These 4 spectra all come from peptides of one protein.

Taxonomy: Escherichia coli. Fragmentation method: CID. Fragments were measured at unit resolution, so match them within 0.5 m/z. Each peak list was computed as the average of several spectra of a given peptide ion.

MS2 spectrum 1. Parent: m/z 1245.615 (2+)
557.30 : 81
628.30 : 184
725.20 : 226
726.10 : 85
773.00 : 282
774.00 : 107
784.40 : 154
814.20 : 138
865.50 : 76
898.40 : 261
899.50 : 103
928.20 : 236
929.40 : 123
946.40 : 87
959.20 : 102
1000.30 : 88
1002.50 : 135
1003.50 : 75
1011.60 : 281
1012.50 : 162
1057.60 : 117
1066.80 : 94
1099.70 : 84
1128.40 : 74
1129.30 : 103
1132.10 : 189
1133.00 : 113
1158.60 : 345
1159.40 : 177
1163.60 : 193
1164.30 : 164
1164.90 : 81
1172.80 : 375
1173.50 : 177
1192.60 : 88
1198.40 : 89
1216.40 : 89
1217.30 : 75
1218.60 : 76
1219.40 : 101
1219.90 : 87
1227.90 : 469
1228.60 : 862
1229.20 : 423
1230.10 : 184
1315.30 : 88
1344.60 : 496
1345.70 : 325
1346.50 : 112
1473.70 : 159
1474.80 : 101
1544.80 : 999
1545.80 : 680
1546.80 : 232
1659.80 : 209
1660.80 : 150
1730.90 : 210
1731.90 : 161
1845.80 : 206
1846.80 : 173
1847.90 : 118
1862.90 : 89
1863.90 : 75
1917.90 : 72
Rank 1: QVMQSWADAEWFLNRPALAEK, probability 99%
Fragment annotation: 628.30: y6 | 784.40: y7 | 898.40: y8 | 1011.60: y9 | 1158.60: y10 | 1344.60: y11 | 1473.70: y12 | 1544.80: y13 | 773.00: y13 2+ | 1659.80: y14 | 1730.90: y15 | 959.20: y16 2+ | 1002.50: y17 2+ | 1132.10: y19 2+ | 946.40: b8 | 1862.90: b15 | 1057.60: y18-H2O 2+ | 557.30: b5-NH3 | 1000.30: b9-NH3 | 1128.40: b10-H2O | 1845.80: b15-NH3 | 1172.80: b20 2+ or y20-H2O 2+ | 899.50: y8 13C | 1012.50: y9 13C | 1159.40: y10 13C | 1345.70: y11 13C | 1474.80: y12 13C | 1545.80: y13 13C | 1660.80: y14 13C | 1731.90: y15 13C | 1846.80: b15-NH3 13C | 1863.90: b15 13C

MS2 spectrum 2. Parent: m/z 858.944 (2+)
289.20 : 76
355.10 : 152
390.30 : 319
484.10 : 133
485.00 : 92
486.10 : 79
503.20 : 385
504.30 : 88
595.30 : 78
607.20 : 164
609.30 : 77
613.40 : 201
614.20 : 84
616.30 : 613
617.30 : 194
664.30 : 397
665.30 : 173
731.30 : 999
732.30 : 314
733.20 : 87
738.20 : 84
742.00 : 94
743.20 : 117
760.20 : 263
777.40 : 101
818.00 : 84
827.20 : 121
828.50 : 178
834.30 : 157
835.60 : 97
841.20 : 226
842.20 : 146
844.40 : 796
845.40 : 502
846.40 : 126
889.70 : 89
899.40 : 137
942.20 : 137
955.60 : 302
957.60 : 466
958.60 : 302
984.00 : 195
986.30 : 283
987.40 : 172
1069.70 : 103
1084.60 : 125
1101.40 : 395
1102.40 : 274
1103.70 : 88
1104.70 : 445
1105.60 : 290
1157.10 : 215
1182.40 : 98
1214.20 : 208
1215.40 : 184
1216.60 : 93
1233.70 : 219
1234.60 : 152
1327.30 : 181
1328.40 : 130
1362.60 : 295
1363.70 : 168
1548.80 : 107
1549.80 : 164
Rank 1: PAGEEEFLLDLLTNR, probability 99%
Fragment annotation: 289.20: y2 | 390.30: y3 | 503.20: y4 | 616.30: y5 | 731.30: y6 | 844.40: y7 | 957.60: y8 | 1104.70: y9 | 1233.70: y10 | 1362.60: y11 | 1548.80: y13 | 355.10: b4 | 484.10: b5 | 613.40: b6 | 760.20: b7 | 986.30: b9 | 1101.40: b10 | 595.30: b6-H2O | 504.30: y4 13C | 617.30: y5 13C | 732.30: y6 13C | 845.40: y7 13C | 958.60: y8 13C | 987.40: b9 13C | 1102.40: b10 13C | 1105.60: y9 13C | 1234.60: y10 13C | 1363.70: y11 13C

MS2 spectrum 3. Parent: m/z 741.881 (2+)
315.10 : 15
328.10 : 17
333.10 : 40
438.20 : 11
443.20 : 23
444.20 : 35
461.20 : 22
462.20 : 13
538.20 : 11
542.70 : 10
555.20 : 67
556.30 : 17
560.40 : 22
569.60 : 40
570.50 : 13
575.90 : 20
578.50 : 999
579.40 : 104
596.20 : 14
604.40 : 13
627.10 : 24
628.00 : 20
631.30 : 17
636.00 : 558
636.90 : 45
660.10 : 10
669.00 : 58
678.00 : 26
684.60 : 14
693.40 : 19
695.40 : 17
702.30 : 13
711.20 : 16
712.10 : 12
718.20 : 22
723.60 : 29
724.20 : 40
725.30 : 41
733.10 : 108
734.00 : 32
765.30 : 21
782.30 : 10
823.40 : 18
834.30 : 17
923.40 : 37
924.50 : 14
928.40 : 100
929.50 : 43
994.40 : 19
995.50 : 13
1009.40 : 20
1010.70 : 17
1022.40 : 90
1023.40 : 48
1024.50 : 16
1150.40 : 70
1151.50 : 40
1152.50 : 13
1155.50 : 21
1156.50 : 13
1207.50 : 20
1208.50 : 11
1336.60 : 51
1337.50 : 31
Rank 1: PDDARPLSAVQGEK, probability 99%
Fragment annotation: 333.10: y3 | 461.20: y4 | 560.40: y5 | 631.30: y6 | 718.20: y7 | 928.40: y9 | 1155.50: y11 | 578.50: y11 2+ | 636.00: y12 2+ | 555.20: b5 | 765.30: b7 | 923.40: b9 | 1022.40: b10 | 1150.40: b11 | 1207.50: b12 | 1336.60: b13 | 443.20: y4-H2O | 444.20: y4-NH3 | 733.10: p-H2O 2+ | 556.30: b5 13C | 924.50: b9 13C | 929.50: y9 13C | 1023.40: b10 13C | 1151.50: b11 13C | 1156.50: y11 13C | 1208.50: b12 13C | 1337.50: b13 13C

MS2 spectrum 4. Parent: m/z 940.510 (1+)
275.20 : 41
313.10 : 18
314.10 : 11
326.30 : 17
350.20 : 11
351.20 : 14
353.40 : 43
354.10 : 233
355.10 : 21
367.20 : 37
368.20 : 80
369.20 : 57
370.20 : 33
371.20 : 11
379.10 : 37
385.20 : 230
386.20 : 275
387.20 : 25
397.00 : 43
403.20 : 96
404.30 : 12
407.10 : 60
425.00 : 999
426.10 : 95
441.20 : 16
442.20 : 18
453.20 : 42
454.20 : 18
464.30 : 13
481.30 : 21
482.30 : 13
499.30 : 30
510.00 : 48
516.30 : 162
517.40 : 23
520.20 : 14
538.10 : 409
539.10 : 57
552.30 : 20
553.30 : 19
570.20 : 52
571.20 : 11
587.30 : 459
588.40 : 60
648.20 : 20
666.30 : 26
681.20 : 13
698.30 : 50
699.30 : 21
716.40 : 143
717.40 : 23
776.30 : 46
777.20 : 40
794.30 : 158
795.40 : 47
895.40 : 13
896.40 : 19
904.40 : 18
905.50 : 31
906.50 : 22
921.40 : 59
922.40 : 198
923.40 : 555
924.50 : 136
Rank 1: Q(pyro)IEALQQK, probability 99%
Fragment annotation: 403.20: y3 | 516.30: y4 | 587.30: y5 | 716.40: y6 | 354.10: b3 | 425.00: b4 | 538.10: b5 | 794.30: b7 | 385.20: y3-H2O | 386.20: y3-NH3 | 407.10: b4-H2O | 776.30: b7-H2O | 922.40: p-H2O | 923.40: p-NH3 | 355.10: b3 13C | 387.20: y3-NH3 13C | 404.30: y3 13C | 426.10: b4 13C | 517.40: y4 13C | 539.10: b5 13C | 588.40: y5 13C | 717.40: y6 13C | 795.40: b7 13C

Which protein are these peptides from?
Aconitate hydratase B (acnB, P36683).

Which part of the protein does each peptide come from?
PAGEEEFLLDLLTNR (38-52), QVMQSWADAEWFLNRPALAEK (145-165), QIEALQQK (222-229), PDDARPLSAVQGEK (688-701).

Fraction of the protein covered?
58 of 865 residues (7%).